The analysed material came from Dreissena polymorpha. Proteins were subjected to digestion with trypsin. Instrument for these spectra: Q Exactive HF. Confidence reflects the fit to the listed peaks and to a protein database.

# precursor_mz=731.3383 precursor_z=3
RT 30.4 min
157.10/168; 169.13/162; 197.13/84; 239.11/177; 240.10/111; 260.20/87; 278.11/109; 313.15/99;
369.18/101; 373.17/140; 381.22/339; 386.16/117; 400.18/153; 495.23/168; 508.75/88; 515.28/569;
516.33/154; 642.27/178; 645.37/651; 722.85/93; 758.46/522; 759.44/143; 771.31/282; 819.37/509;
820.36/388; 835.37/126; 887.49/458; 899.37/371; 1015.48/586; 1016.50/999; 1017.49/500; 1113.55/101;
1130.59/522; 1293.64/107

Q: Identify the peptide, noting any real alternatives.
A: HTQQM[Oxidation]EQYNEELENVRK (99%)

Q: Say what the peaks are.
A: 239.11 b2 | 278.11 int(YN) | 386.16 b6++ | 495.23 b4 | 516.33 y4 | 642.27 b5 | 645.37 y5 | 758.46 y6 | 771.31 b6 | 835.37 b7-CH4SO | 887.49 y7 | 899.37 b7 | 1113.55 y9-NH3 | 1130.59 y9 | 1293.64 y10